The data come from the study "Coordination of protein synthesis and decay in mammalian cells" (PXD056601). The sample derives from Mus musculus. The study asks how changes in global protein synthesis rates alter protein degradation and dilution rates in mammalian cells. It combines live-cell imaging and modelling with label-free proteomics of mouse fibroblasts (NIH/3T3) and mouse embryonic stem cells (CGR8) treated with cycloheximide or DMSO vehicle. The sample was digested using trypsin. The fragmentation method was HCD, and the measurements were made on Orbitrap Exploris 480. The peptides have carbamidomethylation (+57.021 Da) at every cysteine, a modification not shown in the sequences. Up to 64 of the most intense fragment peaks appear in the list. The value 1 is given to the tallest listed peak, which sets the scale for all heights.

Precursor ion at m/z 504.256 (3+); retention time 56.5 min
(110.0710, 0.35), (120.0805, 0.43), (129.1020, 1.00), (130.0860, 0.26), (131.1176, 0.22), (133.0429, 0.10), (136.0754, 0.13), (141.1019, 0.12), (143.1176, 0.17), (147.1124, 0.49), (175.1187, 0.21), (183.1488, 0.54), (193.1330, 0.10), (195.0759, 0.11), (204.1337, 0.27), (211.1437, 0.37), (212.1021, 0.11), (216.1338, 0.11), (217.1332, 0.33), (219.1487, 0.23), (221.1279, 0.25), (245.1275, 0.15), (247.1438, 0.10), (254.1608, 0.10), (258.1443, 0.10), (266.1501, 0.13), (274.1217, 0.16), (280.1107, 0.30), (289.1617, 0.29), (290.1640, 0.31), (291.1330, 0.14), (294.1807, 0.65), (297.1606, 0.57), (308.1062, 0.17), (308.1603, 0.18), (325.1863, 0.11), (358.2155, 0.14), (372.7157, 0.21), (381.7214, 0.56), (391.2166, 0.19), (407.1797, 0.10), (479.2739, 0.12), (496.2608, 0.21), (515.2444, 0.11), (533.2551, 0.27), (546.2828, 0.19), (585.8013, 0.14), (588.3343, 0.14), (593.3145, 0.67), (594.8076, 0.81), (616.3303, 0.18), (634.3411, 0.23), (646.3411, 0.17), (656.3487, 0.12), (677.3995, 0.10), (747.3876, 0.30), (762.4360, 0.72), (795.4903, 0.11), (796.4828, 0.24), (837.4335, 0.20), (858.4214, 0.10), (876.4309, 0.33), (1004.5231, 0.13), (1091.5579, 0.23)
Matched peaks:
- 110.07: immonium H
- 120.08: immonium F
- 129.10: y1-H2O
- 130.09: y1-NH3
- 133.04: immonium C(cam)
- 147.11: y1
- 274.12: b2
- 381.72: y6 2+
- 496.26: y8 2+
- 762.44: y6
Best match: ICFVNDPRPQHK 0.90
PTMs: only the fixed ones; Chemical formula: C66H103N21O18S; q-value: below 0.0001; From protein: Bleomycin hydrolase (Blmh, Q8R016)